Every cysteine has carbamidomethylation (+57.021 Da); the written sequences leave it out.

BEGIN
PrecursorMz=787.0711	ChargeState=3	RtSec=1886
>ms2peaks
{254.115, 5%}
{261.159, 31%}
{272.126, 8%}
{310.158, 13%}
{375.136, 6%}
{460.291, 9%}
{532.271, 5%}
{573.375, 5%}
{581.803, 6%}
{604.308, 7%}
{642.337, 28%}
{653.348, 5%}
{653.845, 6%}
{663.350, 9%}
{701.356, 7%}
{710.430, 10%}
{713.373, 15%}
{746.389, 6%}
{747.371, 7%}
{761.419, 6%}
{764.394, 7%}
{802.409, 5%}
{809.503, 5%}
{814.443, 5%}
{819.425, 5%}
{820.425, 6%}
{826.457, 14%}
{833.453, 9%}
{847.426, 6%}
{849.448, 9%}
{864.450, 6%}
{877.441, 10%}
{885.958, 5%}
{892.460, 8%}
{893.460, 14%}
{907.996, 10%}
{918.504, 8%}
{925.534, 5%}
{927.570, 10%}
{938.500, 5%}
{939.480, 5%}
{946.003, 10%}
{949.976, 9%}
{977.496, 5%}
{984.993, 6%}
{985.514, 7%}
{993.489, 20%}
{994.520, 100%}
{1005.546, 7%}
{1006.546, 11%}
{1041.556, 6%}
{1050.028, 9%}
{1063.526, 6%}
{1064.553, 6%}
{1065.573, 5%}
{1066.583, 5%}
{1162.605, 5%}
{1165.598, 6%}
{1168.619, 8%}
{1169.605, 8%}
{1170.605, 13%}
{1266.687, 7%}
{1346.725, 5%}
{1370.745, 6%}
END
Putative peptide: IFISGADQDFNENVVHLTLAR
P(correct): 0.90
Modified residues: none
Elemental formula: C105H163N29O33
Theoretical neutral mass: 2358.1968 Da
Error: -2.3 ppm
Backbone bonds with an ion: 9 of 20
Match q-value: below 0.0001
Peaks accounted for:
b2	261.16
y4	460.29
y5	573.38
y6	710.43
y13^2	764.39
y7	809.50
y14-18^2	819.43
y15-17^2	877.44
y15^2	885.96
y17^2	949.98
y18-17^2	984.99
y18^2	993.49
y19^2	1050.03
Probable second peptide in the scan: DMQPPLSAGPEAGWVLAPGFHGK, 3+, precursor 788.06. Ions: b3 375.14, y6 642.34, y7 713.37, y8 826.46, y9 925.53

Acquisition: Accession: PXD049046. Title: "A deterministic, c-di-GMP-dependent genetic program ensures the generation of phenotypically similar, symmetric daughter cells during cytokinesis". The specimen is from Myxococcus xanthus. Conditions of this sample: material: cells; treatment: biotin 100 µM and cephalexin 35 µg/ml; time: 4 h; medium: 1% CTT liquid medium; extract: streptavidin enrichment of biotinylated proteins, on-bead tryptic digest. Digestion: trypsin. MS/MS on Orbitrap Exploris 480, fragmentation by HCD.